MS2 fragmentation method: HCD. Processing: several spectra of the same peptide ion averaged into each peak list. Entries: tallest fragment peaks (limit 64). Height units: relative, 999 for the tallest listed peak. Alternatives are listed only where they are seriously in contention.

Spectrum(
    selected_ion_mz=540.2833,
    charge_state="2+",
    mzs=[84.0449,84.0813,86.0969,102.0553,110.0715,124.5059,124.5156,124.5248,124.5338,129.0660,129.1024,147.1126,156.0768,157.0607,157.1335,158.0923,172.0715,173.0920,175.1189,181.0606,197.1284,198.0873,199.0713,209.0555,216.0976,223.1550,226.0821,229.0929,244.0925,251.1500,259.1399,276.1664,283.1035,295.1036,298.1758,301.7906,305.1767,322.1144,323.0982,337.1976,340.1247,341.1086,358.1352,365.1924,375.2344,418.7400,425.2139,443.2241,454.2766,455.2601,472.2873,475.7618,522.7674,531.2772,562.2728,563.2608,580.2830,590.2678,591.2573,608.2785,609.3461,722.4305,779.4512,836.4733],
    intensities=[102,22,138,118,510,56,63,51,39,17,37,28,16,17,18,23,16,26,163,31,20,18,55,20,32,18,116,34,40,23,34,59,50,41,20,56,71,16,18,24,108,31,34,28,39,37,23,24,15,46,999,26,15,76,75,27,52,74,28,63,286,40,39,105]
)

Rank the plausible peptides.
ENGGLHPVTR
Confidence: near certain, 99%

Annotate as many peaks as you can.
{"imm E-H2O": 84.0449, "imm L/I": 86.0969, "a1": 102.0553, "imm H": 110.0715, "y1-NH3": 158.0923, "internal NG": 172.0715, "y1": 175.1189, "internal PV": 197.1284, "a2": 216.0976, "internal LH-CO": 223.1550, "b2-H2O": 226.0821, "internal NGG": 229.0929, "b2": 244.0925, "internal LH": 251.1500, "y2-NH3": 259.1399, "y2": 276.1664, "b3-H2O": 283.1035, "internal PVT": 298.1758, "y5++": 305.1767, "b4-H2O": 340.1247, "b4-NH3": 341.1086, "b4": 358.1352, "internal GGLH": 365.1924, "y3": 375.2344, "y8++": 418.7400, "y4-H2O": 454.2766, "y4-NH3": 455.2601, "y4": 472.2873, "y9++": 475.7618, "precursor-H2O++": 531.2772, "a6": 580.2830, "b6-H2O": 590.2678, "b6-NH3": 591.2573, "b6": 608.2785, "y5": 609.3461, "y6": 722.4305, "y7": 779.4512, "y8": 836.4733}

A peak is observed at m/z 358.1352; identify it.
The annotation at m/z 358.1352 is b4, which stands for the first 4 residues (ENGG), charge 1+.

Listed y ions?
y1, y2, y3, y4, y5, y6, y7, y8 and y9.

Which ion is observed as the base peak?
m/z 472.2873 is identified as y4, representing the last 4 residues (PVTR), charge 1+.